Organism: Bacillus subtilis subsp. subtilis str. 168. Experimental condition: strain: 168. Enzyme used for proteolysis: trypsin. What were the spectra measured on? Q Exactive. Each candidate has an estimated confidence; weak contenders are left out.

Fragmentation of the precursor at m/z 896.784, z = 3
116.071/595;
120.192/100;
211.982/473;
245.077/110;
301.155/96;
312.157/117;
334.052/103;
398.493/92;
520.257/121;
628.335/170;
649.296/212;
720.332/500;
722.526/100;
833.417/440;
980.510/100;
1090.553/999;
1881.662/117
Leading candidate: unassigned